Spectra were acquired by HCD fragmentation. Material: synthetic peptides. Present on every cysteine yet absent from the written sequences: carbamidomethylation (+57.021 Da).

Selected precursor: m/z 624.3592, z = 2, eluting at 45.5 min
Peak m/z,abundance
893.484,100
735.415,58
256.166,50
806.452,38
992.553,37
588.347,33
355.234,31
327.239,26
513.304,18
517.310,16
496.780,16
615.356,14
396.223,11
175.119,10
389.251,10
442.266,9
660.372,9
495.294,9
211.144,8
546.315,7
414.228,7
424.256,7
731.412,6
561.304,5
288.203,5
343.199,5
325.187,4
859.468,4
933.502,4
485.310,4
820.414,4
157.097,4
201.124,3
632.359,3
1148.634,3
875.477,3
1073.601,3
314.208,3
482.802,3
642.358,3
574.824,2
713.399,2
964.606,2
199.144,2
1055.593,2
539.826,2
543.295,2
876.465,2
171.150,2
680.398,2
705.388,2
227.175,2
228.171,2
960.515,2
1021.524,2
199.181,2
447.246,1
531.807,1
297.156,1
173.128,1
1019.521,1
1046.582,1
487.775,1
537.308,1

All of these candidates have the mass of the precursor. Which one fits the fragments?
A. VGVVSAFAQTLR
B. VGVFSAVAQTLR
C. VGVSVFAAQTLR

Final answer: A, VGVVSAFAQTLR. Matching b and y ions: 24 for A, 18 for B and 20 for C.

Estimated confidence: firm, 99%
Peak assignments: 157.097 is b2, 171.150 is int VV-CO, 175.119 is y1, 199.144 is int VV, 228.171 is a3, 256.166 is b3, 288.203 is y2, 325.187 is int QTL-H2O, 327.239 is a4, 343.199 is int QTL, 355.234 is b4, 389.251 is y3, 424.256 is b5-H2O, 442.266 is b5, 447.246 is y8^2+, 485.310 is a6, 487.775 is y9-H2O^2+, 495.294 is b6-H2O, 496.780 is y9^2+, 513.304 is b6, 517.310 is y4, 537.308 is y10-H2O^2+, 546.315 is y10^2+, 574.824 is y11^2+, 588.347 is y5, 615.356 is precursor-H2O^2+, 642.358 is b7-H2O, 660.372 is b7, 713.399 is b8-H2O, 731.412 is b8, 735.415 is y6, 806.452 is y7, 859.468 is b9, 875.477 is y8-H2O, 876.465 is y8-NH3, 893.484 is y8, 960.515 is b10, 992.553 is y9, 1055.593 is b11-H2O, 1073.601 is b11, 1148.634 is y11